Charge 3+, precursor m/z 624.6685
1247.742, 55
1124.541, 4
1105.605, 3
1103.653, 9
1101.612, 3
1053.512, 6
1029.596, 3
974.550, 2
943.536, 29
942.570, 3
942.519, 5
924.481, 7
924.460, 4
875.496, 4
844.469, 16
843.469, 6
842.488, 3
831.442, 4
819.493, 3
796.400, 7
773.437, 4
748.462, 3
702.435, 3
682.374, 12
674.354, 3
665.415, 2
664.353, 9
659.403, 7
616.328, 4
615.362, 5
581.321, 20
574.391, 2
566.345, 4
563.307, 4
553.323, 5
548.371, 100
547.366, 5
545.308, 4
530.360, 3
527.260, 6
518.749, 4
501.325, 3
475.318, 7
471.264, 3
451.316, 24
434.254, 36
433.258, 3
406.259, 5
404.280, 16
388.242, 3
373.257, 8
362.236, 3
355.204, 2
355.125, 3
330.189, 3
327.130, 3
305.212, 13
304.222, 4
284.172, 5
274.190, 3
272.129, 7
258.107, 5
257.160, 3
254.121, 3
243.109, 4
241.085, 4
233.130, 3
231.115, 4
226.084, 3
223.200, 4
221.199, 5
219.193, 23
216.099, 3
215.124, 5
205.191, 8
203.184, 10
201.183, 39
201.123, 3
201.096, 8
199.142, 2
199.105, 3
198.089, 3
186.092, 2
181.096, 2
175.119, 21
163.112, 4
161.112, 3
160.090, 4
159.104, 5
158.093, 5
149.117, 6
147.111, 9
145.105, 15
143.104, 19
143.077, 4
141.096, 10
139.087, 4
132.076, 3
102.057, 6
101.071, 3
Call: [+304.2054]-EFTNQEAAEPK[+304.2054] (confidence 0.99)
PTMs: an iTRAQ 8-plex tag on the N-terminus and an iTRAQ 8-plex tag on K11; Monoisotopic mass: 1870.9886 Da; Precursor mass error: -2.6 ppm; Share of listed intensity explained: 34%; Backbone bonds with an ion: 9 of 10; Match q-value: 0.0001; Source protein: Leucine-rich repeat flightless-interacting protein 1 (LRRFIP1, Q32MZ4); Precursor neutral mass: 1870.984 Da; Residues the ladder does not order: A8-E9
Peak annotations:
  548.37 y2
  434.25 b1
  451.32 y1
  581.32 b2
  305.21 cleaved tag
  682.37 b3
  664.35 b3-18
  659.40 y3-18
  796.40 b4
  924.48 b5
  1053.51 b6
  553.32 a2
  406.26 a1
  1124.54 b7
  563.31 b2-18
  101.07 Imm-Q
  748.46 y4
  819.49 y5
  530.36 y2-18

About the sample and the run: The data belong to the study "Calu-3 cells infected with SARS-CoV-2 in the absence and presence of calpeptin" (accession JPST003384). The material is from Homo sapiens. Conditions of this sample: strain: Calu-3; material: cells. The enzyme used for digestion was trypsin. Measured on TripleTOF 5600.